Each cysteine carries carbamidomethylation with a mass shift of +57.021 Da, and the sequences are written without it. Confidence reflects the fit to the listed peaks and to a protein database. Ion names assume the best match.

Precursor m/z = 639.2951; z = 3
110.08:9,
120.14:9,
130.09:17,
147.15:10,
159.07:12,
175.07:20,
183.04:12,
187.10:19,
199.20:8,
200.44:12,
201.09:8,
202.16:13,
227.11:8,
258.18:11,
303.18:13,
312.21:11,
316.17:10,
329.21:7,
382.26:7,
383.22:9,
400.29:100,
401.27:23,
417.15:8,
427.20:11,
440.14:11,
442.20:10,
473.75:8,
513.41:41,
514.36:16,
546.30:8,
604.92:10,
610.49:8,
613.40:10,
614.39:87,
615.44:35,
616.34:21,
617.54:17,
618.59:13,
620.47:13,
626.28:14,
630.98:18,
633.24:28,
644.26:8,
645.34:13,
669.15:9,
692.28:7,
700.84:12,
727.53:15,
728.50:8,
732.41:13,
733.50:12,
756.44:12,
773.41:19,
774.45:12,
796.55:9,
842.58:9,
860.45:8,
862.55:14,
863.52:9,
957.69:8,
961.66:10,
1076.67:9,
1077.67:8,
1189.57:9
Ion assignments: 159.07 [immonium W]; 175.07 [y1]; 183.04 [b2-H2O]; 201.09 [b2]; 303.18 [y2]; 312.21 [b3-H2O]; 382.26 [y3-H2O]; 383.22 [y3-NH3]; 400.29 [y3]; 401.27 [y3 M+1]; 440.14 [b4-H2O]; 513.41 [y4]; 514.36 [y4 M+1]; 614.39 [y5]; 615.44 [y5 M+1]; 626.28 [b5-H2O]; 644.26 [b5]; 727.53 [y6]; 728.50 [y6 M+1]; 773.41 [b6]; 842.58 [y7]; 862.55 [b15-H2O++]; 957.69 [y8]; 1189.57 [b10]
Top candidate: EAEQWEGEDDLTLPQR, confident, 99%
Mods: none
Chemical formula: C81H122N22O32
Monoisotopic mass: 1914.8595 Da
Source protein: Apicomplexan specific, related protein (TGME49_219500, S8FZF3)
Organism: Toxoplasma gondii
Residues whose order the peaks leave open: E1-A2, E3-W5, G7-E8

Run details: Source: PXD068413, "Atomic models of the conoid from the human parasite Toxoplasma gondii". The sample derives from Toxoplasma gondii. The proteins were cleaved with trypsin. Acquisition was done on Orbitrap Eclipse. Fragment tolerance: 0.5 m/z.